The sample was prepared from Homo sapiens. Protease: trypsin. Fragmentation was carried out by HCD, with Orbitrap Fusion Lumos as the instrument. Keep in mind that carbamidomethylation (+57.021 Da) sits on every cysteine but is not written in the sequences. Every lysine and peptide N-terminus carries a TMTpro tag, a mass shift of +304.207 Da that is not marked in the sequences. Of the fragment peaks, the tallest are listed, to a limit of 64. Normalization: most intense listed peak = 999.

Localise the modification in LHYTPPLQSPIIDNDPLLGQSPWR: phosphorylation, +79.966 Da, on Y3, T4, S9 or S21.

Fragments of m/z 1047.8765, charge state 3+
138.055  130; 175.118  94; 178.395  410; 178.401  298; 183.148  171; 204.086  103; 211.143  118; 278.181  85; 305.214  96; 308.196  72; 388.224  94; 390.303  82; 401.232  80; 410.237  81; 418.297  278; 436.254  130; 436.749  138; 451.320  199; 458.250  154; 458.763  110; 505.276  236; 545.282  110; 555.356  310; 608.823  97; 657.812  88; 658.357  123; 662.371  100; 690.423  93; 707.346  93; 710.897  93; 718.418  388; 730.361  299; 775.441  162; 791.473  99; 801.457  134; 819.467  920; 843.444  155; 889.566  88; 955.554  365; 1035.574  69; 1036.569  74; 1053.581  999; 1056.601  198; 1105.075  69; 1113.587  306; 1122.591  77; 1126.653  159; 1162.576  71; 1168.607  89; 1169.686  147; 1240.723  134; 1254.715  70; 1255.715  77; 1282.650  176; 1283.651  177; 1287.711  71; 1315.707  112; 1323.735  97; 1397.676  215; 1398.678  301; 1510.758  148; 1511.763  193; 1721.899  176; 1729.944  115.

On the basis of b5++ at 458.763, b4 at 819.467 and b7 at 1126.653, the site that fits is S9, not T4. Take b3 at 718.418, b4 at 819.467 and b7 at 1126.653: this evidence fits S9 and not Y3. The evidence from y6 at 730.361, y11 at 1282.650 and y12 at 1397.676 fits S9 and not S21. Site = S9; peptide = LHYTPPLQS[Phospho]PIIDNDPLLGQSPWR.

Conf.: 0.99
Assigned peaks: 175.118 [y1], 183.148 [int. PL-CO], 211.143 [int. PL], 278.181 [b2++], 305.214 [tag ion], 308.196 [int. PPL], 390.303 [a1], 401.232 [b4-H2O++], 410.237 [b4++], 418.297 [b1], 436.254 [int. PPLQ], 458.250 [y3], 458.763 [b5++], 545.282 [y4], 555.356 [b2], 662.371 [b9-H3PO4++], 690.423 [a3], 710.897 [b10-H3PO4++], 718.418 [b3], 730.361 [y6], 791.473 [a4], 801.457 [b4-H2O], 819.467 [b4], 843.444 [y7], 1035.574 [y9-H2O], 1036.569 [y9-H2O M+1], 1053.581 [y9], 1126.653 [b7], 1168.607 [y10], 1254.715 [b8], 1255.715 [b8 M+1], 1282.650 [y11], 1283.651 [y11 M+1], 1323.735 [b9-H3PO4], 1397.676 [y12], 1398.678 [y12 M+1], 1510.758 [y13], 1511.763 [y13 M+1]